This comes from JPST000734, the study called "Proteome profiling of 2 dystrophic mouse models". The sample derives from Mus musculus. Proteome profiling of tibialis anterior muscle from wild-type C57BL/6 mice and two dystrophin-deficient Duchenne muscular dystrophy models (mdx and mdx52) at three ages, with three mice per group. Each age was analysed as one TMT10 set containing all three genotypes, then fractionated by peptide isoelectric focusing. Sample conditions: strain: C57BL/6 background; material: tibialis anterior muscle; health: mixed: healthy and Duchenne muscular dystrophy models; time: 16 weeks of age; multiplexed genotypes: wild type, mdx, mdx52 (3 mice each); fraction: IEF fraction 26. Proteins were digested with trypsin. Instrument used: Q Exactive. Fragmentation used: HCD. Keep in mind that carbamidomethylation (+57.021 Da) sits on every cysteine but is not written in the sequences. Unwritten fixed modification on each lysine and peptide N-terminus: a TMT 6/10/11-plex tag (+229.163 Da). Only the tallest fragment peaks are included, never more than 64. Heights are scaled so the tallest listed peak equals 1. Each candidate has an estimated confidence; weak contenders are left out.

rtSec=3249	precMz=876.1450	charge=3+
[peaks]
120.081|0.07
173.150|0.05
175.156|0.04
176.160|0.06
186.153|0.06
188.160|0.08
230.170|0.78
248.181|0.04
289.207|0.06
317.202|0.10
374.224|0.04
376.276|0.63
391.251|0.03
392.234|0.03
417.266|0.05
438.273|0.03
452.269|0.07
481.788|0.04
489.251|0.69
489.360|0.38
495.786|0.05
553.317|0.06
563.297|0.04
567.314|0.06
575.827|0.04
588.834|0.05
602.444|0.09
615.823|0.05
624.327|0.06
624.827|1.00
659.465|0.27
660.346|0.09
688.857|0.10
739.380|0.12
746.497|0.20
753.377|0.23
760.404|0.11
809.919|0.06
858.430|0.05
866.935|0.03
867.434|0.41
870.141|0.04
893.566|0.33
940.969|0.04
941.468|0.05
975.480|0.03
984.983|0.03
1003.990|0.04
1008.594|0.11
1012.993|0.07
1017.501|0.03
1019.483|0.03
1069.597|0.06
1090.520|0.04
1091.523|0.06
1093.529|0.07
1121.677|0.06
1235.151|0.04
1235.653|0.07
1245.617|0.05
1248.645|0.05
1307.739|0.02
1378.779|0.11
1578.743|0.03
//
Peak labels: 376.276 = y(1) +K, 489.360 = y(2) +L, 602.444 = y(3) +L, 659.465 = y(4) +G, 746.497 = y(5) +S, 893.566 = y(6) +F, 1008.594 = y(7) +D, 1121.677 = y(8) +L, 1307.739 = y(10) +GE, 1378.779 = y(11) +A, 1069.597 = y(16)++, 317.202 = b(1) +S, 374.224 = b(2) +G, 489.251 = b(3) +D, 452.269 = b(5)++ +GK, 495.786 = b(6)++ +S, 567.314 = b(7)++ +E(+14.02), 1248.645 = b(8) +D, 624.827 = b(8)++, 660.346 = b(9)++ +A, 688.857 = b(10)++ +G, 753.377 = b(11)++ +E, 809.919 = b(12)++ +L, 867.434 = b(13)++ +D, 940.969 = b(14)++ +F, 1012.993 = b(16)++ +SG, 615.823 = b(8)-H2O++, 858.430 = b(13)-H2O++, 975.480 = b(15)-H2O++, 1003.990 = b(16)-H2O++, 289.207 = a(1), 870.141 = parent-H2O+++, 120.081 = immonium F, 230.170 = whole tag, 941.468 = b(14)++ M+1
Top hit: SGDGKSE(+14.02)DAGELDFSGLLK
P(correct): 85%
Chemical formula: C106[13C]12H191N24[15N]3O39
Calculated mass: 2625.4106 Da
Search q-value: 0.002
Neutral mass: 2625.413 Da